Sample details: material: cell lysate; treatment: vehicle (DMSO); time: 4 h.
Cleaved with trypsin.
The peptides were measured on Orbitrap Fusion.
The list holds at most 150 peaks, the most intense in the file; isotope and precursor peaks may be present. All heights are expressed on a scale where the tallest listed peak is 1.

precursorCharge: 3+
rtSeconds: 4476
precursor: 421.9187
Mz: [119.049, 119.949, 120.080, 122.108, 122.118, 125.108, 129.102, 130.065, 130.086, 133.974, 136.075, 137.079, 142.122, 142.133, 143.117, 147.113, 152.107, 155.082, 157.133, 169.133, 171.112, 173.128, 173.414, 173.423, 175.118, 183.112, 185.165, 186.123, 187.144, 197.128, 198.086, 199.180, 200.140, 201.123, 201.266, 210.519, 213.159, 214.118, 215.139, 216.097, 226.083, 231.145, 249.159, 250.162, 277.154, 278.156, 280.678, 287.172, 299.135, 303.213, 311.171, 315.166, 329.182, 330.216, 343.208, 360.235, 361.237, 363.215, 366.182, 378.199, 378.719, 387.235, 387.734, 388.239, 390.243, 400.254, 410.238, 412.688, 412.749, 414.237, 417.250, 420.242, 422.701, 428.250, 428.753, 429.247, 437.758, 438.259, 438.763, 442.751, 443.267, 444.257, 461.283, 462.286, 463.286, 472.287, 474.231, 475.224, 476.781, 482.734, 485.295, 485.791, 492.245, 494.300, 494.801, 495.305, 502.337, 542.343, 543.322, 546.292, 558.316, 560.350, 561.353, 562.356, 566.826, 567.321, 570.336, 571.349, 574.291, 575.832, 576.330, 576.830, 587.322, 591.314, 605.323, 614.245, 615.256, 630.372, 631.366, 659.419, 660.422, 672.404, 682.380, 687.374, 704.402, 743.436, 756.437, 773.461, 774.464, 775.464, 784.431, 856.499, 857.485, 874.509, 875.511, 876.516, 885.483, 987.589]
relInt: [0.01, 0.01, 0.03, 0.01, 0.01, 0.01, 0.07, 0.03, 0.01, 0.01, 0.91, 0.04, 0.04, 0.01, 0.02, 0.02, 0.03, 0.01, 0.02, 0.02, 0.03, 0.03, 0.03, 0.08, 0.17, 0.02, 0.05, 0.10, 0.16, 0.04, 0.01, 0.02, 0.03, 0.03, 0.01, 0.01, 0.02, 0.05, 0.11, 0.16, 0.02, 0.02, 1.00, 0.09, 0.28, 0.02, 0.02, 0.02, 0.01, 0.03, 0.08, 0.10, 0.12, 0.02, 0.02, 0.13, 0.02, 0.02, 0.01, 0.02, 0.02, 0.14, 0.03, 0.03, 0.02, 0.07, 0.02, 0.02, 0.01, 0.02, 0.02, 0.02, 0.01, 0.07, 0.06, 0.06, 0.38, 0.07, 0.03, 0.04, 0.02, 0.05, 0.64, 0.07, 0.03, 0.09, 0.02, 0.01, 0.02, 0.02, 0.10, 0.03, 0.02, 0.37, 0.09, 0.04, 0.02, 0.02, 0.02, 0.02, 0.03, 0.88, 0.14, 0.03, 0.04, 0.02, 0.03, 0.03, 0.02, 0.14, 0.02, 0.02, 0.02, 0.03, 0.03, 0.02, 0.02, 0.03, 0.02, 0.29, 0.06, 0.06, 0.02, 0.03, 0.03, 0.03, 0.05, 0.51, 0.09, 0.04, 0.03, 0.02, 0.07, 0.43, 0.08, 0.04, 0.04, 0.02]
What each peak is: 175.118 y1 +R, 303.213 y2 +K, 360.235 y3 +G, 461.283 y4 +T, 231.145 y4^2, 560.350 y5 +V, 280.678 y5^2, 659.419 y6 +V, 330.216 y6^2, 773.461 y7 +N, 387.235 y7^2, 874.509 y8 +T, 437.758 y8^2, 987.589 y9 +L, 494.300 y9^2, 575.832 y10^2 +Y, 277.154 b2 +LY, 605.323 b5 +LTN, 704.402 b6 +V, 343.208 y3-NH3, 443.267 y4-H2O, 444.257 y4-NH3, 542.343 y5-H2O, 543.322 y5-NH3, 756.437 y7-NH3, 378.719 y7-NH3^2, 856.499 y8-H2O, 857.485 y8-NH3, 429.247 y8-NH3^2, 485.295 y9-H2O^2, 485.791 y9-NH3^2, 566.826 y10-H2O^2, 587.322 b5-H2O, 687.374 b6-NH3, 249.159 a2, 173.128 int. VT-CO, 183.112 int. VT-H2O, 186.123 int. GK, 187.144 int. LT-CO, 197.128 int. LT-H2O, 198.086 int. TN-H2O, 201.123 int. VT, 214.118 int. NV, 215.139 int. LT, 216.097 int. TN, 287.172 int. TGK, 311.171 int. LTN-H2O, 315.166 int. TNV, 329.182 int. LTN, 378.199 int. YLT, 414.237 int. TNVV, 428.250 int. LTNV, 492.245 int. YLTN, 136.075 Imm-Y, 137.079 Imm-Y isotope, 250.162 a2 isotope, 278.156 b2 isotope, 361.237 y3 isotope, 387.734 y7^2 isotope, 388.239 y7^2 2nd isotope, 438.259 y8^2 isotope, 438.763 y8^2 2nd isotope, 462.286 y4 isotope, 463.286 y4 2nd isotope, 494.801 y9^2 isotope, 495.305 y9^2 2nd isotope, 561.353 y5 isotope, 562.356 y5 2nd isotope, 576.330 y10^2 isotope, 576.830 y10^2 2nd isotope, 660.422 y6 isotope, 774.464 y7 isotope, 775.464 y7 2nd isotope, 875.511 y8 isotope, 876.516 y8 2nd isotope
Peptide: LYLTNVVTGKR 99%
Precursor error: -0.3 ppm
Share of listed intensity explained: 85%
Cleavages seen: 10 of 10
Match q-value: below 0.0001